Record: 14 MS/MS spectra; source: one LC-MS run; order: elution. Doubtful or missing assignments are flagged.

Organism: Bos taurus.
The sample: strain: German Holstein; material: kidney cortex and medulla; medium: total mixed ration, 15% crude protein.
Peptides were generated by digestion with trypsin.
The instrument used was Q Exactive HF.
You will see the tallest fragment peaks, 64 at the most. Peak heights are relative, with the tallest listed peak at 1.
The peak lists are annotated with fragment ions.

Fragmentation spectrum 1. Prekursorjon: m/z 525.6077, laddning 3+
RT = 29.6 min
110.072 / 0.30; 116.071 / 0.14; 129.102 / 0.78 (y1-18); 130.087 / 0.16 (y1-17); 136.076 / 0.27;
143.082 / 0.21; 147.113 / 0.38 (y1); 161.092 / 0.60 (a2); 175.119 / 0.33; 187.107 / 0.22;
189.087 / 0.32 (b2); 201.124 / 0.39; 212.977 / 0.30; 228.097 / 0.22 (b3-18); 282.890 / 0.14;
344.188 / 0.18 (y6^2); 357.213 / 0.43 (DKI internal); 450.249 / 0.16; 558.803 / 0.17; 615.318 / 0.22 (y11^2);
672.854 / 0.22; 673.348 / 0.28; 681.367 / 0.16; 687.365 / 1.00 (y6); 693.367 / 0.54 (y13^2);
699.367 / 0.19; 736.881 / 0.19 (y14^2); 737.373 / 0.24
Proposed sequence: TSGVEGDKIPTENVK at M+1 (probable, 90%)
Molecular formula: C66H112N18O26; Theoretical neutral mass: 1572.7995 Da; Taxon: Bos taurus

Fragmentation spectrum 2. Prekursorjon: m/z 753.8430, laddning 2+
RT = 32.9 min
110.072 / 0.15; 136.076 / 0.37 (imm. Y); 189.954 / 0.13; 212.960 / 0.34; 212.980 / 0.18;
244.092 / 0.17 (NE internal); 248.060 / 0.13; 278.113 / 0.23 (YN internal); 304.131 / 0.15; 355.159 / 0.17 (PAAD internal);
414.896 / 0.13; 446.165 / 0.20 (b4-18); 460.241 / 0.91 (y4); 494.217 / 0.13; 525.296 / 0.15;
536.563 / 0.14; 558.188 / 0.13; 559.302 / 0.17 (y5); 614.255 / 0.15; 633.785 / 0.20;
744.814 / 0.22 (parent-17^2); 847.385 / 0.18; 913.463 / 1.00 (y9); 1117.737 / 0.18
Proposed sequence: EGYNEPAADVPSEK at M+1 (possible, 60%)

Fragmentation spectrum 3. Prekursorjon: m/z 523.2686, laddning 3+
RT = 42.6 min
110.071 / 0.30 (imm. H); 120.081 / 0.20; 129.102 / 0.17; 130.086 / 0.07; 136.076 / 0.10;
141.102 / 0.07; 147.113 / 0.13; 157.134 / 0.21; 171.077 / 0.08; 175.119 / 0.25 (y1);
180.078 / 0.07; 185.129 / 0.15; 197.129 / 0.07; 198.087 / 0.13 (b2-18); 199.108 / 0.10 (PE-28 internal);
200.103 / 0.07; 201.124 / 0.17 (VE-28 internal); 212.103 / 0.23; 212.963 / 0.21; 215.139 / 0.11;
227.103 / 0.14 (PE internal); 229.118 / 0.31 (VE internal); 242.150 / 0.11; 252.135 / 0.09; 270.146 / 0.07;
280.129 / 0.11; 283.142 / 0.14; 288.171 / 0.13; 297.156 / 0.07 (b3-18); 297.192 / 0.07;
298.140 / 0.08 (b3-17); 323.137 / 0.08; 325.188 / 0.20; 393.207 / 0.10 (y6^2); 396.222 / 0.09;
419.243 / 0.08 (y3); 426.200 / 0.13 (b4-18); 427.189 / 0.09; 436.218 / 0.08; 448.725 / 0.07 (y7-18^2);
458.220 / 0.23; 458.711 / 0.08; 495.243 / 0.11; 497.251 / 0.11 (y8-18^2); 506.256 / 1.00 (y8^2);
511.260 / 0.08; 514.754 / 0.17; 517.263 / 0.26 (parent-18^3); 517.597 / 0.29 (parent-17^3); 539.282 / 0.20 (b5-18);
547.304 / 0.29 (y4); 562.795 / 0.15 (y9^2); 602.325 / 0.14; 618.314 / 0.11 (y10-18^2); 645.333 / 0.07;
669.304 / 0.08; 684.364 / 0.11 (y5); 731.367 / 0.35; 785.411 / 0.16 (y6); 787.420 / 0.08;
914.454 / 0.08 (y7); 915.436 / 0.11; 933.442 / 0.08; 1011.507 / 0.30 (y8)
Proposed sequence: QSVELPETHQMLR (confident, 99%)
Molecular formula: C66H110N20O22S; Theoretical neutral mass: 1566.7824 Da; Mass error: +1.0 ppm; Taxon: Bos taurus

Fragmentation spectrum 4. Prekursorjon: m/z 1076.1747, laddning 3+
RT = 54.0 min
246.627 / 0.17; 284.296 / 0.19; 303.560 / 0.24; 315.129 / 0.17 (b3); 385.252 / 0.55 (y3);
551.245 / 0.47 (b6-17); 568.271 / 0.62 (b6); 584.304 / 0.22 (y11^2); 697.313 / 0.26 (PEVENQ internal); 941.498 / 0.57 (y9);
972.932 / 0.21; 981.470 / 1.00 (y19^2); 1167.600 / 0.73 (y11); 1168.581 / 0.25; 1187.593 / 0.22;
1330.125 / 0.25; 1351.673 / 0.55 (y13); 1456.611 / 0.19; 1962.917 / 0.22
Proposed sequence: EANPGVPEVENQPPAGC[+71.0371]NPSPEPEGSSVPLR at M+1 (possible, 45%); alternatively EANPGVPEVEN[+0.9840]QPPAGC[+71.0371]NPSPEPEGSSVPLR (unlikely, 10%)
A deamidated peptide is hard to tell from a heavier isotope of the unmodified one.

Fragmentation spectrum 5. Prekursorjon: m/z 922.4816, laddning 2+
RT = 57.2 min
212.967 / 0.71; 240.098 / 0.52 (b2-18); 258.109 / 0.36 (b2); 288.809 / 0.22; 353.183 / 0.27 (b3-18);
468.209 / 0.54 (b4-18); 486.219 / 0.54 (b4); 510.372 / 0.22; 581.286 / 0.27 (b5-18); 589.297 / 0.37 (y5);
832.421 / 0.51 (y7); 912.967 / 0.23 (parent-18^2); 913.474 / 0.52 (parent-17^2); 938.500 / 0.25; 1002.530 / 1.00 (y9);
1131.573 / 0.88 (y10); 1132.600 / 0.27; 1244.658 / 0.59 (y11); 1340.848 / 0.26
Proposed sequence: EQIDIIEGIKDSQAQR at M+1 (probable, 90%)
Molecular formula: C77H131N23O29; Theoretical neutral mass: 1841.9483 Da

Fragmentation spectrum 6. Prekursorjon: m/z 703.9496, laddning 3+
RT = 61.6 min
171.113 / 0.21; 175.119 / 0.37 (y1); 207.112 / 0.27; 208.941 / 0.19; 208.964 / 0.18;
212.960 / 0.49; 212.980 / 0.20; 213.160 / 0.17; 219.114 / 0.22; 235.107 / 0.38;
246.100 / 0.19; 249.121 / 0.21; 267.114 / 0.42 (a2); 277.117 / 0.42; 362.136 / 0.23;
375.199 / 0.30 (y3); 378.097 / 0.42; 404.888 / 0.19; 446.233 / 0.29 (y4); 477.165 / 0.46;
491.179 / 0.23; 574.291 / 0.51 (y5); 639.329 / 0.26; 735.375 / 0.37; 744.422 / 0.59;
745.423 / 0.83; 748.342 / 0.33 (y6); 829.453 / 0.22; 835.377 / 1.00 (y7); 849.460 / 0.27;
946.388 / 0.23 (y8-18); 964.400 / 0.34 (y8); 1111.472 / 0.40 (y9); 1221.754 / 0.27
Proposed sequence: YMEDMEQAFESC[+71.0371]QAAER at M+1 (confident, 98%)
Molecular formula: C86H129N23O33S3; Theoretical neutral mass: 2107.8285 Da; Taxon: Bos taurus

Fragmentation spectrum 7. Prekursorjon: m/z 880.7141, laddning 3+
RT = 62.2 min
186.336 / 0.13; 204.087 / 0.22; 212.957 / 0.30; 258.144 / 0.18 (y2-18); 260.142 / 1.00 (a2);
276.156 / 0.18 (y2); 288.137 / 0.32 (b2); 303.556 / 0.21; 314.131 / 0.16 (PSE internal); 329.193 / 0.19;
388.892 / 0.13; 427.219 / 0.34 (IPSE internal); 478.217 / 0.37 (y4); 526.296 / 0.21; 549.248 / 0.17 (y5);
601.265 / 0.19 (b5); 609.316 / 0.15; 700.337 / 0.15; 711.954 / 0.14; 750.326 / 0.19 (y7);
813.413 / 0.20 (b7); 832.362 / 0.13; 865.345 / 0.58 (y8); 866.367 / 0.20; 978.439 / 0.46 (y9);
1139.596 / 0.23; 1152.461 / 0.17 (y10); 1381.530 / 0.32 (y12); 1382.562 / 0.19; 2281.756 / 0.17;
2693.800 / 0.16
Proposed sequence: C[+71.0371]IPSELVC[+71.0371]DGVDNC[+71.0371]LDNSASDEK at M+1 (confident, 98%)
Molecular formula: C105H171N29O44S3; Theoretical neutral mass: 2638.1197 Da; Taxon: Bos taurus

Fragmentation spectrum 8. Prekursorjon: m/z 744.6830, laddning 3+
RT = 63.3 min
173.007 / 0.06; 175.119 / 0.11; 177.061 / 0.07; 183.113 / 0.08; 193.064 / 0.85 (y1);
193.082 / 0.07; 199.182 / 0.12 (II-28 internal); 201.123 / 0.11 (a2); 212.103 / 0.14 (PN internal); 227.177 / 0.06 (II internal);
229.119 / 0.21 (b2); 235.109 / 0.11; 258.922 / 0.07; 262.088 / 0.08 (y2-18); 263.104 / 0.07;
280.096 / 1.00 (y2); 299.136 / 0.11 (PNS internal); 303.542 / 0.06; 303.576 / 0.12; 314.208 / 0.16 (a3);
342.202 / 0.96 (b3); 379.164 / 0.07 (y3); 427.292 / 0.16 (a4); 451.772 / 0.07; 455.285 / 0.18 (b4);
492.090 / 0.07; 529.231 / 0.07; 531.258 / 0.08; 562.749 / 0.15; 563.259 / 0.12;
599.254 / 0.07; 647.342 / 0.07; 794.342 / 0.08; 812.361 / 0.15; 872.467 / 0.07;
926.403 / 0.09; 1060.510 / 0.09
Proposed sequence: LDIIPNSGGPGSSAGPNSTEVSC[+71.0371] at M+2 (probable, 85%)
Molecular formula: C91H148N26O37S; Theoretical neutral mass: 2229.0219 Da; Taxon: Bos taurus

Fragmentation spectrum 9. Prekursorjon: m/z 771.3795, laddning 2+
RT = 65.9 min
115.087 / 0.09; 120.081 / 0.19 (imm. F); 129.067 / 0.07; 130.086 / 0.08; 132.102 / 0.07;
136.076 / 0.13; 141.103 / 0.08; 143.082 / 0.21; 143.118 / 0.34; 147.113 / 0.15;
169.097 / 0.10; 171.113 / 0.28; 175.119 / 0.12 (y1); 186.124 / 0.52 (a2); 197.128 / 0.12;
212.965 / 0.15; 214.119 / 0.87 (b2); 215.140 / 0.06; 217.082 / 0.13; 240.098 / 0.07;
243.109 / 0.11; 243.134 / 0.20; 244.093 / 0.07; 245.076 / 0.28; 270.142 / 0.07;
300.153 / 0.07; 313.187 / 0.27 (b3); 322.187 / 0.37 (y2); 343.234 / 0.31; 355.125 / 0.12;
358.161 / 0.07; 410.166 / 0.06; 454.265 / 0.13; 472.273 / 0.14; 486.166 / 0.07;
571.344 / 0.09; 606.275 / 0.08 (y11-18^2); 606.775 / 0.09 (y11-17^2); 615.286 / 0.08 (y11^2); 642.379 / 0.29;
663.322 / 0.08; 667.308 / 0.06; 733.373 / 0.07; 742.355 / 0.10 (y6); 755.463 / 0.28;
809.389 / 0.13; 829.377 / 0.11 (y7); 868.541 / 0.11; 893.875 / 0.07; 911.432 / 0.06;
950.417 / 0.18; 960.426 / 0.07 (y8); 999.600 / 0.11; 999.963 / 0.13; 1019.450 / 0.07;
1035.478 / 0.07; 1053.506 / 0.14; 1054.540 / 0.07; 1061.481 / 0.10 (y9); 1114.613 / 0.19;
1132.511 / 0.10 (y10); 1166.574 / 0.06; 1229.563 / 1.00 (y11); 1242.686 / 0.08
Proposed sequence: NVVPATMSASFDFR (confident, 99%)
Molecular formula: C68H104N18O21S; Theoretical neutral mass: 1540.7344 Da; Mass error: +6.5 ppm; Taxon: Bos taurus

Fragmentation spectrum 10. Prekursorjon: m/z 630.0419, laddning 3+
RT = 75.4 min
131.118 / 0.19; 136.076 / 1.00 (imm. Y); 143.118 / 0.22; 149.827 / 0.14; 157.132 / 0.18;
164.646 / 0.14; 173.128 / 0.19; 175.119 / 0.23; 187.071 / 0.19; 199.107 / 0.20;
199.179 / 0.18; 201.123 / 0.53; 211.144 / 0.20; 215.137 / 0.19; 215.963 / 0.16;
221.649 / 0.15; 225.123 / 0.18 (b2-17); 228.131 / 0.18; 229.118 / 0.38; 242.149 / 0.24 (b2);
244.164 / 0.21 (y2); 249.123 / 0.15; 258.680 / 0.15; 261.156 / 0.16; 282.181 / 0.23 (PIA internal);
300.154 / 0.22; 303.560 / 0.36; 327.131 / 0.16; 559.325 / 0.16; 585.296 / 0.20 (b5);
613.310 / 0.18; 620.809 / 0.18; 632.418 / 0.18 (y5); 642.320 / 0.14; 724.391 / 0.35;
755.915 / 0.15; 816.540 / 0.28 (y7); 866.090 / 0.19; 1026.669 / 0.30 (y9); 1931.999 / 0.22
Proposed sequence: LQQSQLYPIAIFIKPK at M+1 (probable, 85%)
Molecular formula: C91H147N21O22; Theoretical neutral mass: 1886.1030 Da; Taxon: Bos taurus

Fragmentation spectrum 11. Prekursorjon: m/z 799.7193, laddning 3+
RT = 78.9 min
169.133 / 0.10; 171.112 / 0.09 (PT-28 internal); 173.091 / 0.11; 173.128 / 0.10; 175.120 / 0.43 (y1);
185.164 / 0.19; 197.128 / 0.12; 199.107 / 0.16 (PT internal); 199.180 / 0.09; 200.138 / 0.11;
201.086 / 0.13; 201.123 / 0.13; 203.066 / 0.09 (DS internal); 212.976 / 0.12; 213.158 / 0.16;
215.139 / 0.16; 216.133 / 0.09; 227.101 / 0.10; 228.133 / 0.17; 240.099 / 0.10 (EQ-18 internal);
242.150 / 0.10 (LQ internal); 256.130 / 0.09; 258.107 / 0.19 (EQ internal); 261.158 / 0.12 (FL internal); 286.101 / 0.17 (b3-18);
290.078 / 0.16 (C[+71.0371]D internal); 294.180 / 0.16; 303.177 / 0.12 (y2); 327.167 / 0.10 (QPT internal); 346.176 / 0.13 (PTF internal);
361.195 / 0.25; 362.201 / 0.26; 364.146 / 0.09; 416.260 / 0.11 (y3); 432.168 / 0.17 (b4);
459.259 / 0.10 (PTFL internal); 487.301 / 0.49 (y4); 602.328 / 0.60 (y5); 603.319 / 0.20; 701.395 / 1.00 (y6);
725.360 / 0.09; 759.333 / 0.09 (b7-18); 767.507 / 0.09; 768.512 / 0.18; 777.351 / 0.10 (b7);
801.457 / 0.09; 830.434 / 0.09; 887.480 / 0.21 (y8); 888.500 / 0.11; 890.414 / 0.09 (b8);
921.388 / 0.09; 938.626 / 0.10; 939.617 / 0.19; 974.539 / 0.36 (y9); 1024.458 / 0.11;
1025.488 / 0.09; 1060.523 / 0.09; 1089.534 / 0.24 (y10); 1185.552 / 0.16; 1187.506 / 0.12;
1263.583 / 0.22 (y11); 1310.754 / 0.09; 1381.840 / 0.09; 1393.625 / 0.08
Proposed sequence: SSEQPTFLLEC[+71.0371]DSSVVDALQR at M+2 (confident, 99%)
Molecular formula: C101H163N27O38S; Theoretical neutral mass: 2394.1373 Da; Taxon: Bos taurus

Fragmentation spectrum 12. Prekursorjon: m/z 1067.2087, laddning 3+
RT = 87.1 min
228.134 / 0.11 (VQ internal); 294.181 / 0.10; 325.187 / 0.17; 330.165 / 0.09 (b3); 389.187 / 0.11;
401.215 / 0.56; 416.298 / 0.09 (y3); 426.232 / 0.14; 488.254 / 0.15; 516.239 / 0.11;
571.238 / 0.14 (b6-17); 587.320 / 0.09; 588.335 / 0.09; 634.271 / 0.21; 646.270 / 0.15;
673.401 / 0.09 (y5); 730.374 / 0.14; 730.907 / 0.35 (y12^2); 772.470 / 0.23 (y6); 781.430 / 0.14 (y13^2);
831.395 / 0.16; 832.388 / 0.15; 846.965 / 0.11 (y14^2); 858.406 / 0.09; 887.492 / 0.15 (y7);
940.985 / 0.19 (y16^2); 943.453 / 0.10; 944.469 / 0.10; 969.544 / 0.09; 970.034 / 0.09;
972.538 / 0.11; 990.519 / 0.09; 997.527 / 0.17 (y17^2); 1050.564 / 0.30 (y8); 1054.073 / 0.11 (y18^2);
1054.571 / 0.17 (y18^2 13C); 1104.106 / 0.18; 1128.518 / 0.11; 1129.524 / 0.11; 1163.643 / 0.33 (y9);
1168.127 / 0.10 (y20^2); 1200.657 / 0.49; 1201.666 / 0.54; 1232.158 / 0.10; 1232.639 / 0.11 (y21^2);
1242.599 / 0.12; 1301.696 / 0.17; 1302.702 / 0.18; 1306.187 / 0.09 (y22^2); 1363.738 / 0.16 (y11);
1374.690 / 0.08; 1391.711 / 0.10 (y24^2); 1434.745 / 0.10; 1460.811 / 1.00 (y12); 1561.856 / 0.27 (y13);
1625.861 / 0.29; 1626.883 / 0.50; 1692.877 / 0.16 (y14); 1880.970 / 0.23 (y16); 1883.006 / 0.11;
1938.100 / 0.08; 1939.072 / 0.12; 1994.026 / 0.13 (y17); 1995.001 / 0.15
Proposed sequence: SELSGNFEQ[+0.9840]VILGMMTPTVLYDVQELRK at M+1 (likely, 80%); alternatively SELSGN[+0.9840]FEQVILGMMTPTVLYDVQELRK at M+1 (unlikely, 5%)
Taxon: Bos taurus

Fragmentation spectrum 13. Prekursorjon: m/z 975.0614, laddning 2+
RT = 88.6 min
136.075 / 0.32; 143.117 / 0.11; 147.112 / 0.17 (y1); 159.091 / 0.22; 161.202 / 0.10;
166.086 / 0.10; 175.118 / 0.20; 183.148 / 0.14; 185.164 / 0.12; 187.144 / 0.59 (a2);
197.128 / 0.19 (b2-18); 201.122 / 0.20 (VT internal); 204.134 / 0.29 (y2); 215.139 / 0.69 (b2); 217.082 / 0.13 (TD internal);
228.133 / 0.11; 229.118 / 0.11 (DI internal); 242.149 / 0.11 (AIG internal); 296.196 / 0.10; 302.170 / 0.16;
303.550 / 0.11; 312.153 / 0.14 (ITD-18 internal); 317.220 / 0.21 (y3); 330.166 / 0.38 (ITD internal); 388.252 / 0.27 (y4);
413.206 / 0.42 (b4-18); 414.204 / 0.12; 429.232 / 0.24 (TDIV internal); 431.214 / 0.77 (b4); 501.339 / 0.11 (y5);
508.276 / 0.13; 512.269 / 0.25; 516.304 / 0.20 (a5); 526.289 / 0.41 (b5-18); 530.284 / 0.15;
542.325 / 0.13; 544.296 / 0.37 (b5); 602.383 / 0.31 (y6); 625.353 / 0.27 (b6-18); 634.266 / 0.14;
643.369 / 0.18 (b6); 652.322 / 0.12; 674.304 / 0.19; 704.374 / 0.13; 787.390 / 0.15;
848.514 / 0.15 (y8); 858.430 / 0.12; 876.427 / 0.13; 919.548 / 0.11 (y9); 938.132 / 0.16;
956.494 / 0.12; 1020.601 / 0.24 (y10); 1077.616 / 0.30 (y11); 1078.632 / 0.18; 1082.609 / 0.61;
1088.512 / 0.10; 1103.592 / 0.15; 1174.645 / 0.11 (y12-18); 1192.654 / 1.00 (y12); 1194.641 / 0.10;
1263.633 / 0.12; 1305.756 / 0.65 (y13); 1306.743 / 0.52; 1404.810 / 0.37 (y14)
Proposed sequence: TITDIVLN[+0.9840]GTAFVTLAIGK at M+1 (probable, 90%)
Molecular formula: C89H150N20O28; Theoretical neutral mass: 1947.0928 Da; Taxon: Bos taurus

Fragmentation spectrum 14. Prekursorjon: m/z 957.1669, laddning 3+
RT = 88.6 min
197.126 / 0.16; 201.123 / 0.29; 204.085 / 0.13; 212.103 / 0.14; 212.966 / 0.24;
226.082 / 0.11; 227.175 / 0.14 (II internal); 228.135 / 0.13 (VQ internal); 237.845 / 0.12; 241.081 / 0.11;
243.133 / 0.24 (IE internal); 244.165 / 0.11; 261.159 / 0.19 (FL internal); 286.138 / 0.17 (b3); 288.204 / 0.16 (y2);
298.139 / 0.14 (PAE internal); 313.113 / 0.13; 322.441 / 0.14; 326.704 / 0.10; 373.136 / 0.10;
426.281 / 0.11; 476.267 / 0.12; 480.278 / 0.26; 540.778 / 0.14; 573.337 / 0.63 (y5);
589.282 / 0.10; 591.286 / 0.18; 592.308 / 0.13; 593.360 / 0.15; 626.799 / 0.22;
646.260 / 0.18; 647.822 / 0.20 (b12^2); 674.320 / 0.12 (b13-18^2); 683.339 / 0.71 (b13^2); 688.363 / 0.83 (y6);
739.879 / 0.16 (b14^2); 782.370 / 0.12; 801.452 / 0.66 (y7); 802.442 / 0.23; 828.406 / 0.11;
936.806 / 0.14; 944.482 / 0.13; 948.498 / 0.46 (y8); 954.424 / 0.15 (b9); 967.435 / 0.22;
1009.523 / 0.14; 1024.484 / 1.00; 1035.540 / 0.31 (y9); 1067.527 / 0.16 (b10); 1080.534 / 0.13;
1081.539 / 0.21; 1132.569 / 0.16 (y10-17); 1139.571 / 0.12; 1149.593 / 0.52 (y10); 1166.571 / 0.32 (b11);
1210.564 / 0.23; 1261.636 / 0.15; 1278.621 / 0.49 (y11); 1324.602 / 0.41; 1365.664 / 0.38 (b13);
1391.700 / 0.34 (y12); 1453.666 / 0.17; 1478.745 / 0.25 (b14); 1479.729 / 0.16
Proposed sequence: LGDPAEYAHLVQAIIENSFLN[+0.9840]GEVIR (confident, 99%)
Molecular formula: C129H201N33O41; Theoretical neutral mass: 2868.4658 Da; Mass error: +4.6 ppm; Taxon: Bos taurus